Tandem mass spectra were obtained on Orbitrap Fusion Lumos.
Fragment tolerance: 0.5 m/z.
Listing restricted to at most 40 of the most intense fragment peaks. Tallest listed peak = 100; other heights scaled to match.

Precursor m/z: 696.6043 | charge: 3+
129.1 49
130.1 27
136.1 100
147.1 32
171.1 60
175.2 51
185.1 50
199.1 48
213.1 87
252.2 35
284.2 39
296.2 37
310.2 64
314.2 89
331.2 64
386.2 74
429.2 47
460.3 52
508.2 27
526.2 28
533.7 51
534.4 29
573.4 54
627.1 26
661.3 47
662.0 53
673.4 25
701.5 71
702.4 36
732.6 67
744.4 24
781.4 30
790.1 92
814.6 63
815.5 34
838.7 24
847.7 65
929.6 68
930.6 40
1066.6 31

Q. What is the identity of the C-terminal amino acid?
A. Arginine [R].

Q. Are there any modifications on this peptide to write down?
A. Yes. What should be reported: phosphorylation on S1 and phosphorylation on S7.

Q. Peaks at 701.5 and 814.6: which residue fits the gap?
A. The distance between the peaks is 113.1, which fits the residue mass of leucine or isoleucine (L/I), 113.1.

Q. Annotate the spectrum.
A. 175.2 y1, 331.2 y3, 460.3 y4, 573.4 y5, 701.5 y6, 814.6 y7, 929.6 y8, 1066.6 y9, 533.7 y9²⁺, 627.1 y11²⁺, 781.4 y14²⁺, 838.7 y15²⁺, 732.6 y14-H3PO4²⁺, 790.1 y15-H3PO4²⁺, 199.1 b2-H3PO4, 314.2 b3-H3PO4, 429.2 b4-H3PO4, 702.4 y6 13C, 815.5 y7 13C, 930.6 y8 13C

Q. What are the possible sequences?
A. S(+79.97)EDDAAS(+79.97)GEHDIQIEGVR
Confidence: 99%
Could also be: none

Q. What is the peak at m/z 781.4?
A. m/z 781.4 is identified as y14²⁺, representing the last 14 residues (AASGEHDIQIEGVR), charge 2+.